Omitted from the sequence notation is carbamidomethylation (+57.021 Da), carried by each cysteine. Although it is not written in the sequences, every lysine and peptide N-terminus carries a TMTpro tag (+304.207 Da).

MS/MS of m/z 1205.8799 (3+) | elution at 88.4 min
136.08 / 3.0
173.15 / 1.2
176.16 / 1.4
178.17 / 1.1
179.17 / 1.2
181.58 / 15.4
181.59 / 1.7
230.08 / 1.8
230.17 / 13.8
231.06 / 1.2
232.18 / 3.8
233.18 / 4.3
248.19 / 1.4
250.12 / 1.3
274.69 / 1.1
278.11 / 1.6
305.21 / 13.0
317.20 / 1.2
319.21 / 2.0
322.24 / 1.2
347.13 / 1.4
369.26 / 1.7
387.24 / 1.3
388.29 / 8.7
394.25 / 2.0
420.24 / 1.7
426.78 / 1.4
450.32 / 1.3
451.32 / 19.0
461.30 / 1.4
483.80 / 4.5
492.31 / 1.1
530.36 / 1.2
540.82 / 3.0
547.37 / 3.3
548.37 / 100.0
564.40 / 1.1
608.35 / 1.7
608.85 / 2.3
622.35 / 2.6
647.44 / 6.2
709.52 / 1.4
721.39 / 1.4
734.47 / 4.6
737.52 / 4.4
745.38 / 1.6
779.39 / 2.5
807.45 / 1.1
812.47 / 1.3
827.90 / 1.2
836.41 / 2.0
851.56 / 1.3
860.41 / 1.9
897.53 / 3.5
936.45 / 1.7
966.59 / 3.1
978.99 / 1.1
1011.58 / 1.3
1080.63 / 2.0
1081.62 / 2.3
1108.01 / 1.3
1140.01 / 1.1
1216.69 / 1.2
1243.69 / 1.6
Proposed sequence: KNDNYMDDNM[Oxidation]S[Phospho]IDDNDNYSVPK
Match probability: 80%
Other candidates: KNDNYM[Oxidation]DDNMS[Phospho]IDDNDNYSVPK - 10%
The doubt is over which residue is modified.
Protein match: RNA-binding protein, putative (PF3D7_0605100, C6KSP9); Residues: 344-365; Species: Plasmodium falciparum; Measured neutral mass: 3614.618 Da
Fragment matches, taking the likeliest candidate: imm(Y) = 136.08; ND internal = 230.08; DD internal = 231.06; NY-CO internal = 250.12; y2++ = 274.69; NY internal = 278.11; tag ion = 305.21; b1++ = 369.26; y1+ = 451.32; b3++ = 483.80; y2-H2O+ = 530.36; b4++ = 540.82; y2+ = 548.37; b5++ = 622.35; y3+ = 647.44; a1+ = 709.52; y4+ = 734.47; b1+ = 737.52; b7++ = 745.38; b2+ = 851.56; y5+ = 897.53; b3+ = 966.59; y6+ = 1011.58; b4+ = 1080.63; b5+ = 1243.69

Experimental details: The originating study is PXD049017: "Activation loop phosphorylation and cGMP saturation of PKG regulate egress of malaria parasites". The biological material was derived from Plasmodium falciparum 3D7. Recorded for this sample: strain: 3D7; material: schizonts; treatment: compound 2 for 2 h then washout for 15 min; extract: phosphopeptides (SMOAC TiO2 and Fe-NTA), high pH reversed-phase fraction; tmt mix: PKG-GFP control, pkg T695A and pkg T695E lines (rapamycin treated), 3 biological x 2 technical replicates; fraction: 4. The enzyme used for digestion was trypsin. Instrument: Orbitrap Eclipse; fragmentation: HCD.